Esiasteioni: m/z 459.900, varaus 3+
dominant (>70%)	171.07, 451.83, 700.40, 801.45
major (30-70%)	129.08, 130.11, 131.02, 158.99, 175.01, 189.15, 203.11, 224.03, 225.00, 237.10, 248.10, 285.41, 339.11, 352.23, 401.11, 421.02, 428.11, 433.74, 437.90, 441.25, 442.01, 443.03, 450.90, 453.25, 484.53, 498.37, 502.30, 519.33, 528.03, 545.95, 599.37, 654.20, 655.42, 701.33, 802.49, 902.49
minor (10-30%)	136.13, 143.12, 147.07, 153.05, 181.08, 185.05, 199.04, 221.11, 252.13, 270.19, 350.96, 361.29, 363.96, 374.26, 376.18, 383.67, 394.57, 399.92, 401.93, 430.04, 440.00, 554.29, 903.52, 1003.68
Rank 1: ESASTTTTTHITK [0.99]
Modified residues: none; Monoisotopic mass: 1376.6783 Da; Matched intensity: 38%; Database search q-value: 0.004; Taxon: Mus musculus; Order not fixed by the main ion series: E1-A3
Ions assigned:
801.45  y7
700.40  y6
451.83  y8++
545.95  y10++
902.49  y8
802.49  y7 M+1
248.10  y2
599.37  y5
189.15  a2
502.30  y9++
129.08  y1-H2O
401.11  y7++
701.33  y6 M+1
498.37  y4
199.04  b2-H2O
147.07  y1
361.29  y3
350.96  y6++
270.19  b3-H2O
903.52  y8 M+1
1003.68  y9
181.08  y3++

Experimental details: The biological source of the sample is Mus musculus. The enzyme used for digestion was trypsin. Measured on Orbitrap Fusion Lumos (HCD). MS2 resolution: low (0.5 m/z tolerance).